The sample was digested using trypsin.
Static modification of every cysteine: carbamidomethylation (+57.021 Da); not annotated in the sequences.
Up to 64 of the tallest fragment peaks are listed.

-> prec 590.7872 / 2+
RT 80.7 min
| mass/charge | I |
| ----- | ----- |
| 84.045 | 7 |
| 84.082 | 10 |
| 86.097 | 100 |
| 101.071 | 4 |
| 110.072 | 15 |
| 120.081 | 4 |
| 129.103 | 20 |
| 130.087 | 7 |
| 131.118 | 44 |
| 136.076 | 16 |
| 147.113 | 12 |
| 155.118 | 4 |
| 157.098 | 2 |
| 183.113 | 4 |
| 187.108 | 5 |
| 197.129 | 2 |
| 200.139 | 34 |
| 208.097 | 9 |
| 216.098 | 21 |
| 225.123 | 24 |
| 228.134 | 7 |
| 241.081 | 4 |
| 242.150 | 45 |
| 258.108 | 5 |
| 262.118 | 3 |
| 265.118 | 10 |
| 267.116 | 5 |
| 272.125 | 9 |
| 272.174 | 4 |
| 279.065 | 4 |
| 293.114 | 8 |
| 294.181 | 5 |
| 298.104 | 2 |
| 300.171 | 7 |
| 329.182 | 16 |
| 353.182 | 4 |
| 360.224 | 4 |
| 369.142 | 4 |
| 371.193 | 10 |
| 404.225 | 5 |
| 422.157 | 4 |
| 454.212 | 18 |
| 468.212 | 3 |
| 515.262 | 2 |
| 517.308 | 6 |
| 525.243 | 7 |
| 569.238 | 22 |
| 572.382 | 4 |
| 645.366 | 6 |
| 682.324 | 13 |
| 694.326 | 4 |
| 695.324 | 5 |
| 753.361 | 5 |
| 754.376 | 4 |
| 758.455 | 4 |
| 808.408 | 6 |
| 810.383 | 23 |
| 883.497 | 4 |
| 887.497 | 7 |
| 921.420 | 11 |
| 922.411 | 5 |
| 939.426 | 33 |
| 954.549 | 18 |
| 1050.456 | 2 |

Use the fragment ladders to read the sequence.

A neutral mass of 1179.560 Da follows from the precursor at m/z 590.7872 with charge 2+.

y series read C-terminus first; origin at water plus a proton (19.018):
y1 147.113: +128.095 = K
y2 294.181: +147.068 = F
y3 454.212: +160.031 = C(+57.02)
y4 569.238: +115.026 = D
y5 682.324: +113.086 = L/I
y6 753.361: +71.037 = A
y7 810.383: +57.022 = G
y8 939.426: +129.043 = E
Last y ion to whole peptide (MH+): 241.14 = tentatively L/I + Q, order unknown

b series, N-terminal residue first, counted from a proton (1.007):
b2 242.150: +241.143 = tentatively L/I + Q, order unknown
b3 371.193: +129.043 = E

So far the sequence reads {241.143}EGALDCFK, with masses in place of the unread parts. Read L as L or I.

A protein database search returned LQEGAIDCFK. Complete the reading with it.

- LQ: calculated 241.143, observed 241.143
Peptide mass: 1179.559 Da (calculated).

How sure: confident, 99%
Annotated peaks: 147.113 -> y1; 294.181 -> y2; 454.212 -> y3; 569.238 -> y4; 682.324 -> y5; 753.361 -> y6; 810.383 -> y7; 939.426 -> y8; 242.150 -> b2; 371.193 -> b3; 129.103 -> y1-H2O; 130.087 -> y1-NH3; 921.420 -> y8-H2O; 1050.456 -> y9-NH3; 525.243 -> y9-H2O++; 225.123 -> b2-NH3; 353.182 -> b3-H2O; 258.108 -> int. QE; 84.045 -> imm(E-H2O); 84.082 -> imm(K-NH3); 86.097 -> imm(L/I); 101.071 -> imm(Q); 120.081 -> imm(F)
Likely also present: YEELQITAGR (2+), giving 293.114 -> b2; 404.225 -> y4; 422.157 -> b3; 517.308 -> y5; 645.366 -> y6; 758.455 -> y7; 887.497 -> y8